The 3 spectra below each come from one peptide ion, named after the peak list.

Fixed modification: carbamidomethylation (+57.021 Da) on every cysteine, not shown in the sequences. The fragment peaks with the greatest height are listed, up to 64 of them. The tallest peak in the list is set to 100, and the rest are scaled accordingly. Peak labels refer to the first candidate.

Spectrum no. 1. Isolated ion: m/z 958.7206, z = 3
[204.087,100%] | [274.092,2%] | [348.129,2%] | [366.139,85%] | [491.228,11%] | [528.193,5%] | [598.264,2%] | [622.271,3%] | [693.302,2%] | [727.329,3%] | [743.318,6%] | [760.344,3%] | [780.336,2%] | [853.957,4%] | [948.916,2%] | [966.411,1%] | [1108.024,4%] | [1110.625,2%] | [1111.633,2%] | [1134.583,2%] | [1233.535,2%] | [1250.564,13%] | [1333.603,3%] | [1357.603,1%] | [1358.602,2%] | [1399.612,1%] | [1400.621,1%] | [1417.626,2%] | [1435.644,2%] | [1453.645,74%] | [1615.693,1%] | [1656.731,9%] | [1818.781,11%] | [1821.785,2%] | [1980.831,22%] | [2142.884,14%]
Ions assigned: 204.087 (HexNAc oxonium), 366.139 (HexHexNAc oxonium), 1453.645 (Y1), 1980.831 (Y4), 2142.884 (Y5), 1250.564 (Y0), 491.228 (y4), 1818.781 (Y3), 1656.731 (Y2), 743.318 (b7-17), 528.193 (Hex2HexNAc oxonium), 622.271 (y5), 760.344 (b7), 727.329 (Y1^2), 780.336 (y7), 693.302 (y6), 966.411 (y8)
Putative peptide: LGN(+1622.58)WSAMPSCK isolated at M+1
Confidence: probable

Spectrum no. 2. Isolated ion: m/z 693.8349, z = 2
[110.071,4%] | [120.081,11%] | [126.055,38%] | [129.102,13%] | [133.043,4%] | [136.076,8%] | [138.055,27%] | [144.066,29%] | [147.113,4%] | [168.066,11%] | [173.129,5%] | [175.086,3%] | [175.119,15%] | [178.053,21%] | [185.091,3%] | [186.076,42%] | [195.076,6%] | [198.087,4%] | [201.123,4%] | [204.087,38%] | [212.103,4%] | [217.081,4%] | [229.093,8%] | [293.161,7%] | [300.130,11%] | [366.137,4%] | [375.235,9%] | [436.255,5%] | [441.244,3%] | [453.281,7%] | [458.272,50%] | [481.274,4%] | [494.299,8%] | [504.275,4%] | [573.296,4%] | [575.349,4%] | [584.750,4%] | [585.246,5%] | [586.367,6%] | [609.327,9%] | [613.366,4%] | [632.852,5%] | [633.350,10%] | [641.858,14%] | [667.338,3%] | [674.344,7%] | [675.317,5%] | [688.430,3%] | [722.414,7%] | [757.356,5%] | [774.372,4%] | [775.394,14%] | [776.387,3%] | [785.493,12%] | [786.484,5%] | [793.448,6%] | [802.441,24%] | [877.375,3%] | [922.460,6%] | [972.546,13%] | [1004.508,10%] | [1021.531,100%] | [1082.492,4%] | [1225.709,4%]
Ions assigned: 1021.531 (Y0), 186.076 (HexNAc-H2O oxonium), 204.087 (HexNAc oxonium), 144.066 (HexNAc fragment oxonium), 138.055 (HexNAc fragment oxonium), 129.102 (y1-18), 168.066 (HexNAc-2H2O oxonium), 120.081 (Imm-F), 300.130 (b3), 609.327 (y5), 494.299 (y4), 229.093 (b2), 722.414 (y6), 793.448 (y7), 675.317 (b6), 173.129 (int VT-28), 757.356 (b7-17), 201.123 (int VT), 366.137 (HexHexNAc oxonium), 147.113 (y1), 774.372 (b7)
Putative peptide: NNALDFVT(+365.13)K
Confidence: probable

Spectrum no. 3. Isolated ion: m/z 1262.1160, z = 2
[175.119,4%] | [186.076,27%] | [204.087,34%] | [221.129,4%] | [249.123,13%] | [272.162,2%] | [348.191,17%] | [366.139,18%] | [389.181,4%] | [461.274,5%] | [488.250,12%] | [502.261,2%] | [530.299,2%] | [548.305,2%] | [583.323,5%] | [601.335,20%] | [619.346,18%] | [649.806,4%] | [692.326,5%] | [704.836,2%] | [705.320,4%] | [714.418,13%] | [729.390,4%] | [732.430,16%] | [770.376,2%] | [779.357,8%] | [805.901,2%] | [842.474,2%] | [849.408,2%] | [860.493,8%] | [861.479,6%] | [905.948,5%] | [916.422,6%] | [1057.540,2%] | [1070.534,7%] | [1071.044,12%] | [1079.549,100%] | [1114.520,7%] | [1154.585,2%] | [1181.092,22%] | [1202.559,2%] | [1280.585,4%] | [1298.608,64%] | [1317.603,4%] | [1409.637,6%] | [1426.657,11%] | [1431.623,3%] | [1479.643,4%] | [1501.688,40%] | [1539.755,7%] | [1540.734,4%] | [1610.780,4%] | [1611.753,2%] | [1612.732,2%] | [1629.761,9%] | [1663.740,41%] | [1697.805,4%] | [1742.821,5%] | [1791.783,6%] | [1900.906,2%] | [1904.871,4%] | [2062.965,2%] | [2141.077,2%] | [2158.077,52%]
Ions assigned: 1079.549 (Y0^2), 1298.608 (y12), 2158.077 (Y0), 204.087 (HexNAc oxonium), 186.076 (HexNAc-H2O oxonium), 1181.092 (Y1^2), 601.335 (b6-18), 366.139 (HexHexNAc oxonium), 619.346 (b6), 348.191 (b3), 732.430 (b7), 249.123 (b2), 714.418 (b7-18), 1426.657 (y13), 860.493 (b8), 779.357 (y7), 1114.520 (y10), 1539.755 (y14), 916.422 (y8), 1409.637 (y13-17), 461.274 (b4), 692.326 (y6), 905.948 (y17^2), 1697.805 (y16), 221.129 (a2), 705.320 (y13-17^2), 175.119 (y1), 649.806 (y12^2), 1610.780 (y15), 1280.585 (y12-18), 548.305 (b5), 849.408 (y16^2), 842.474 (b8-18), 805.901 (y15^2), 770.376 (y14^2), 704.836 (y13-18^2), 530.299 (b5-18), 272.162 (int LSA)
Putative peptide: TFVLSALQPSPTHSSSNTQR and O-linked sugar of composition HexNAc1Hex1 (+365.132 Da), position not fixed by the fragments
Confidence: probable

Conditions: This one is from Homo sapiens. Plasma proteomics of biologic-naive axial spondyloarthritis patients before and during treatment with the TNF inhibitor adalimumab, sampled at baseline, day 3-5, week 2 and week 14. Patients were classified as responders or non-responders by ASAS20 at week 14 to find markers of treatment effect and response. Peptides were generated by digestion with trypsin. The measurements were made on Q Exactive HF.